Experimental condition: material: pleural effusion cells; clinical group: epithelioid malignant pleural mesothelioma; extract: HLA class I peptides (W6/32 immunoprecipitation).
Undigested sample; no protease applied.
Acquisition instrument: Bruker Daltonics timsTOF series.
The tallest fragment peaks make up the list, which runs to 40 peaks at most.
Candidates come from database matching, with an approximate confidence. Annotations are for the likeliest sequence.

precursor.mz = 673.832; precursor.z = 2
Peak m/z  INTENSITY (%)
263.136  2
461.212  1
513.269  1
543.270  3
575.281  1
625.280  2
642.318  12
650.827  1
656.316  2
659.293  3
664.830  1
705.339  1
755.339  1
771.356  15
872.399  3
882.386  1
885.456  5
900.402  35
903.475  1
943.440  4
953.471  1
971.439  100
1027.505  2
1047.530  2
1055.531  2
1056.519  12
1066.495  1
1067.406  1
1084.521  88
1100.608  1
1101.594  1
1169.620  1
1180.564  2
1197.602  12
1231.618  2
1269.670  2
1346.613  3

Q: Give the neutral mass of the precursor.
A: 1345.649 Da. Working: subtract the proton mass 1.00728 from the m/z, then multiply by 2.

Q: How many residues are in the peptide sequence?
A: 11 amino acid residues.

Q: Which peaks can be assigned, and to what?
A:
263.136	y2 +IM
705.339	y6
513.269	b4
642.318	b5 +E
771.356	b6 +E
900.402	b7 +E
971.439	b8 +A
1084.521	b9 +I
1197.602	b10 +I
625.280	b5-NH3
882.386	b7-H2O
1066.495	b9-H2O
1180.564	b10-NH3
872.399	a7
943.440	a8
1056.519	a9
1169.620	a10
664.830	p-H2O++

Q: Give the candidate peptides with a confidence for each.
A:
#1 RENLEEEAIIM: very strong

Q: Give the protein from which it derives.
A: NADH dehydrogenase [ubiquinone] 1 alpha subcomplex subunit 13 (NDUFA13, Q9P0J0), residues 88 to 98.

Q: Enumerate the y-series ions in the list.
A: y2 and y6.